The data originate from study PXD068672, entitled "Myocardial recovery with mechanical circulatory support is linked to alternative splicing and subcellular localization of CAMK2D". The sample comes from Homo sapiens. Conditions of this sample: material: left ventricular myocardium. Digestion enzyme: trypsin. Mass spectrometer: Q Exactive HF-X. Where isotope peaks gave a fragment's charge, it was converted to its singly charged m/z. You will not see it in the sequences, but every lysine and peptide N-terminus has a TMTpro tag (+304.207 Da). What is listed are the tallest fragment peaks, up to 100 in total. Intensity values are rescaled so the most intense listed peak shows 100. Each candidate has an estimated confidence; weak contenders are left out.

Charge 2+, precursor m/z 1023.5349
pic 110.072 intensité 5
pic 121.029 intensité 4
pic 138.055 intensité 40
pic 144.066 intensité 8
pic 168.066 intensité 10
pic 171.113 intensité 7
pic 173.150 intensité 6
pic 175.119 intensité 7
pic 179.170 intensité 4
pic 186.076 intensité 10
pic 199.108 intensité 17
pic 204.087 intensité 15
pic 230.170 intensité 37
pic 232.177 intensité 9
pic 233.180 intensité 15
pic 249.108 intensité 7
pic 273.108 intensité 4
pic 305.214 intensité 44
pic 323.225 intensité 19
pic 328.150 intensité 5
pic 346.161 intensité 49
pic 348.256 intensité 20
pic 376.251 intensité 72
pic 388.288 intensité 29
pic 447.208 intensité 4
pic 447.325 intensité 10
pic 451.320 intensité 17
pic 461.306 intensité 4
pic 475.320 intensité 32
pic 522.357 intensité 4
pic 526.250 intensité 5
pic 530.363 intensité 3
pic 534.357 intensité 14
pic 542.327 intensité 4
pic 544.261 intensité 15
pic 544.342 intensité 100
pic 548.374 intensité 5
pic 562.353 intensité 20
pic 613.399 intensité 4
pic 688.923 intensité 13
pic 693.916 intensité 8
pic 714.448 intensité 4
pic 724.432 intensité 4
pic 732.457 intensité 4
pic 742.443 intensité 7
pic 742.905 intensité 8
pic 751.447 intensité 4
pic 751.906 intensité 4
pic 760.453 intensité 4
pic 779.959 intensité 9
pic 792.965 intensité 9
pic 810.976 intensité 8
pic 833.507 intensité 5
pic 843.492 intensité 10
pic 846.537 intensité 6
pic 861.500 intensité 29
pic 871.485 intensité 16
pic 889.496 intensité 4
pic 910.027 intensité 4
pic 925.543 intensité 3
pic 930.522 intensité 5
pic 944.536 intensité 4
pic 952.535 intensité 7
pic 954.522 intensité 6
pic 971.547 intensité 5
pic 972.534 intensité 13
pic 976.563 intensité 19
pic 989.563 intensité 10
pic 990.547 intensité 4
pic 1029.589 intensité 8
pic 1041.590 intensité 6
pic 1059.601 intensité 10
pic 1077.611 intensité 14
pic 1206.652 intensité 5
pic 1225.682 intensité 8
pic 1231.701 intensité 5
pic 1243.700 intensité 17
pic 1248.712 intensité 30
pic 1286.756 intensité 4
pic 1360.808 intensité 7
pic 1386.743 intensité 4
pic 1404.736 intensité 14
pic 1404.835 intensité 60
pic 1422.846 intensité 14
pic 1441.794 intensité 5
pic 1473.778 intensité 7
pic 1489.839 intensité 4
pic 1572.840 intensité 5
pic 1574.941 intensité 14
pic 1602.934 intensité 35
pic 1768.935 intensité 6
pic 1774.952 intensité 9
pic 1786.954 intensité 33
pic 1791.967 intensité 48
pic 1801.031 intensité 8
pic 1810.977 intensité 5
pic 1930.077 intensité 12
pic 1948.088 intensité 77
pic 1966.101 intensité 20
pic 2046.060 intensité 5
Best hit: AVS[Phospho]PTETKPTPTE (confidence 60%); alternatively AVSPTET[Phospho]KPTPTE (confidence 25%); alternatively AVSPT[Phospho]ETKPTPTE (confidence 10%)
Protein match: Titin (TTN, Q8WZ42) | Position in protein: 33622-33634 | Measured neutral mass: 2045.055 Da
Labelled peaks, assuming the first: 249.11 is y2; 346.16 is y3; 447.21 is y4; 544.26 is y5; 976.56 is y6; 1077.61 is y7; 1206.65 is y8; 376.25 is b1; 475.32 is b2; 751.91 is b8++; 328.15 is y3-H2O; 526.25 is y5-H2O; 1059.60 is y7-H2O; 1386.74 is y10-H2O; 1473.78 is y11-H3PO4; 1572.84 is y12-H3PO4; 544.34 is b3-H3PO4; 742.44 is b5-H3PO4; 871.49 is b6-H3PO4; 972.53 is b7-H3PO4; 1404.84 is b8-H3PO4; 742.91 is b8-H2O++; 751.45 is b9-H3PO4++; 1602.93 is b10-H3PO4; 1801.03 is b12-H3PO4; 348.26 is a1; 447.33 is a2; 2046.06 is prec; 732.46 is internal TKPT; 760.45 is internal ETKP; 861.50 is internal PTETK; 305.21 is tag ion